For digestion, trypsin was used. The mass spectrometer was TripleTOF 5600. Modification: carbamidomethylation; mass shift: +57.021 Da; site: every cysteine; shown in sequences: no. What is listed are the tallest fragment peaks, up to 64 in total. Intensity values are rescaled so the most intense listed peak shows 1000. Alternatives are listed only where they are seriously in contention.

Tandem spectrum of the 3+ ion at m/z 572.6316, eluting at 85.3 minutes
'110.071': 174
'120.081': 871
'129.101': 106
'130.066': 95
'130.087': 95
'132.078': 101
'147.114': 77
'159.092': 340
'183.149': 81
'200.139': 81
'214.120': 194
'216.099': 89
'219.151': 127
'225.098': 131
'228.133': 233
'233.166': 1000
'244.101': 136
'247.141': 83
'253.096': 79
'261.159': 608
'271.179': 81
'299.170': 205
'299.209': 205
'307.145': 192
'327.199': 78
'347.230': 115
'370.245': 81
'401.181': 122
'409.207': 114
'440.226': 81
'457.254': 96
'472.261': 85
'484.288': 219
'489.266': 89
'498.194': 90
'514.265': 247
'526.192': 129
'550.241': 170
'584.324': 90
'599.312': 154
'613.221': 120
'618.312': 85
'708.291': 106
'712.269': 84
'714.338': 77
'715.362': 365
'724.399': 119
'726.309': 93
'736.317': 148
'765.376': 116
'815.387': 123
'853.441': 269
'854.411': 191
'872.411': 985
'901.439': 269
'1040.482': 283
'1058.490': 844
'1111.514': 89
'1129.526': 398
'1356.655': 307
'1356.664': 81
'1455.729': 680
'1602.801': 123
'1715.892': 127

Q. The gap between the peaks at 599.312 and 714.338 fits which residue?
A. Here the gap is 115.026, a match for aspartate (D) with its residue mass of 115.027.

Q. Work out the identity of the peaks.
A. 147.114 [y1 +K], 347.230 [y3 +SL], 484.288 [y4 +H], 599.312 [y5 +D], 714.338 [y6 +D], 815.387 [y7 +T], 872.411 [y8 +G], 1058.490 [y9 +W], 1129.526 [y10 +A], 1356.655 [y13 +GGL], 1455.729 [y14 +V], 1602.801 [y15 +F], 261.159 [b2 +LF], 129.101 [y1-H2O], 130.087 [y1-NH3], 854.411 [y8-H2O], 1040.482 [y9-H2O], 1111.514 [y10-H2O], 233.166 [a2], 214.120 [int(VGG)], 225.098 [int(HS)], 228.133 [int(GGL)], 299.170 [int(GGLA)], 110.071 [immonium H], 120.081 [immonium F], 159.092 [immonium W]

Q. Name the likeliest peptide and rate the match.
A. LFVGGLAWGTDDHSLK - 99%
Probable co-eluting peptide: ERDIPIEVFELDNK, 3+, precursor 572.97. Ions: 401.181 [b3], 489.266 [y4], 514.265 [b4], 618.312 [y5], 724.399 [b6], 765.376 [y6], 853.441 [b7]